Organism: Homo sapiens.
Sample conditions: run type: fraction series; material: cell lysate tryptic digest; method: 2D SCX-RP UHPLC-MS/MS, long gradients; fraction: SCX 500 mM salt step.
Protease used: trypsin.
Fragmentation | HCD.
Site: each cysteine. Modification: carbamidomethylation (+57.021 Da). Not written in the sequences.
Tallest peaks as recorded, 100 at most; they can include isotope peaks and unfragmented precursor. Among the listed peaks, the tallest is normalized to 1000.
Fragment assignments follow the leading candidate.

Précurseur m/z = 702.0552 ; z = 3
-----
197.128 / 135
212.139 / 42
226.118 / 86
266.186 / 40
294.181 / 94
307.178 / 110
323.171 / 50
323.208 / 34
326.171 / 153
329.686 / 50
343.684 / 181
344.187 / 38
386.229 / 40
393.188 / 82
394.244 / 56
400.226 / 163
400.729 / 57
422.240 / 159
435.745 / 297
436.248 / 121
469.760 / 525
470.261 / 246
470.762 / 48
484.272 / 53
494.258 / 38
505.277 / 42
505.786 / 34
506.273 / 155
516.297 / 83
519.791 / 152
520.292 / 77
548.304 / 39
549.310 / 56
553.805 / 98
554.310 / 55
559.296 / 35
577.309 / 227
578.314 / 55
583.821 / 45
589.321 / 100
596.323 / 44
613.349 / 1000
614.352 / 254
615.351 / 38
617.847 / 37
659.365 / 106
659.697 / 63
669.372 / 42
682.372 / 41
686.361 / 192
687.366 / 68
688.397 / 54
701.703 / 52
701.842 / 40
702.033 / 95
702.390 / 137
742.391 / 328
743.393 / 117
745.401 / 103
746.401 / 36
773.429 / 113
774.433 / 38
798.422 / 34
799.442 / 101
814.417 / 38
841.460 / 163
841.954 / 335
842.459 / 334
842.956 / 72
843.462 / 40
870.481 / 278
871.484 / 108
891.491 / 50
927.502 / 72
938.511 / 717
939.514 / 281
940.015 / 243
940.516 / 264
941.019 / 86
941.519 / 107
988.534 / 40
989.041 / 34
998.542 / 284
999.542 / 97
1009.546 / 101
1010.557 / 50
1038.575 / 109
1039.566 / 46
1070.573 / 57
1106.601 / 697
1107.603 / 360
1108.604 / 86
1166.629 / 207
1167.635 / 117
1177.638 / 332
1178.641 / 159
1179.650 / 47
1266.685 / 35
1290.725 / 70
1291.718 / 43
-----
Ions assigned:
516.297  y4
613.349  y5 +P
307.178  y5++
742.391  y6 +Q[+0.9840]
841.460  y7 +V
938.511  y8 +P
469.760  y8++
1009.546  y9 +A
505.277  y9++
1106.601  y10 +P
553.805  y10++
1177.638  y11 +A
589.321  y11++
1290.725  y12 +I
841.954  y16++
891.491  y17++ +V
988.534  y19++ +PP
659.365  y19+++
226.118  b3 +AGP
323.171  b4 +P
422.240  b5 +V
814.417  b9
927.502  b10 +I
998.542  b11 +A
548.304  b12++ +P
1166.629  b13 +A
583.821  b13++
596.323  y5-NH3
394.244  a5
197.128  int PV
294.181  int PPV
326.171  int PVQ[+0.9840]
393.188  int PASH
494.258  int PAPVQ[+0.9840]
506.273  int PASHI
577.309  int PASHIA
470.261  y8++ isotope
470.762  y8++ 2nd isotope
554.310  y10++ isotope
578.314  int PASHIA isotope
614.352  y5 isotope
615.351  y5 2nd isotope
659.697  y19+++ isotope
743.393  y6 isotope
842.459  y16++ isotope
842.956  y16++ 2nd isotope
843.462  y16++ 3rd isotope
939.514  y8 isotope
940.516  y8 2nd isotope
941.519  y8 3rd isotope
989.041  y19++ isotope
999.542  b11 isotope
1010.557  y9 isotope
1107.603  y10 isotope
1108.604  y10 2nd isotope
1167.635  b13 isotope
1178.641  y11 isotope
1179.650  y11 2nd isotope
1291.718  y12 isotope
Possible identities:
1. AGPPVPASHIAPAPVQ[+0.9840]PPMIR	99%
Calculated mass: 2103.1299 Da | Share of listed intensity explained: 73%